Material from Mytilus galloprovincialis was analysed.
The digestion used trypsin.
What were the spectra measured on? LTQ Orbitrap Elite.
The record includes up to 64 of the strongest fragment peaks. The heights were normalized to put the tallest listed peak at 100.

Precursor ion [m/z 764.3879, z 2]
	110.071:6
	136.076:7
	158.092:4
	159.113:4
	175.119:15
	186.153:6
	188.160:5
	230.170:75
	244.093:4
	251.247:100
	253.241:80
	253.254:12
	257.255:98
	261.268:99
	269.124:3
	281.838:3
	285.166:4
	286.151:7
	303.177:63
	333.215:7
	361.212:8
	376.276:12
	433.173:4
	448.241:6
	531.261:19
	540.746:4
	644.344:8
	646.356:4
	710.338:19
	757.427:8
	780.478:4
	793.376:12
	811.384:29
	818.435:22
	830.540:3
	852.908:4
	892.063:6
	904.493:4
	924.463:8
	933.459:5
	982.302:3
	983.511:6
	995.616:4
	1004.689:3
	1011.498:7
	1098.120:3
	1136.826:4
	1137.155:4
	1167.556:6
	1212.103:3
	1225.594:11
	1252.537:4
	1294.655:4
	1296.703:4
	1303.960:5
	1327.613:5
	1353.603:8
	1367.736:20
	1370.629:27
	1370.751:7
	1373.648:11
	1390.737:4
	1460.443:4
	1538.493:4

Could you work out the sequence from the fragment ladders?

Precursor at m/z 764.3879 and 2+, hence neutral mass 1526.761 Da.

Here is the y series, read from the C-terminus and starting from water plus a proton (19.018):
y1 175.119: +156.101 = R
y2 303.177: +128.058 = Q
y ion 818.435: +515.258 = residues not identified by this step
y ion 933.459: +115.024 = D
y ion 1167.556: +234.097 = possibly A + Y, or F + S, or H + P (order not shown)
Intact peptide (MH+) less the final y ion: 360.21 = M with the terminal +229.16

b ions in order from the N-terminus, measured from a proton (1.007):
b1 361.212: +360.205 = M with the terminal +229.16
b2 448.241: +87.029 = S
b4 710.338: +262.097 = possibly D + F, or M + M (order not shown)
b5 811.384: +101.046 = T
b6 924.463: +113.079 = L/I
b7 1011.498: +87.035 = S
b9 1225.594: +214.096 = possibly D + V (order not shown)
From the last b ion to the whole peptide (MH+ - H2O): 284.16 = possibly Q + R (order not shown)

Given the precursor mass, the b ion at 448.241 and the y ion at 933.459 break bonds that are 147.08 apart: F

From these steps alone: [+229.1629]-MSFDTLS(214.096 Da)QR. Each L may be isoleucine.

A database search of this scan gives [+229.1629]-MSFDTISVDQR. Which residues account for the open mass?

- VD: calculated 214.095, observed 214.096
Total: 1526.760 Da calculated, 1526.761 Da from the precursor.

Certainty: 0.99
Explained peaks: 158.092 -> y1-NH3; 175.119 -> y1; 230.170 -> cleaved tag; 285.166 -> y2-H2O; 286.151 -> y2-NH3; 303.177 -> y2; 333.215 -> a1; 361.212 -> b1; 448.241 -> b2; 710.338 -> b4; 793.376 -> b5-H2O; 811.384 -> b5; 818.435 -> y7; 924.463 -> b6; 933.459 -> y8; 1011.498 -> b7; 1167.556 -> y10; 1225.594 -> b9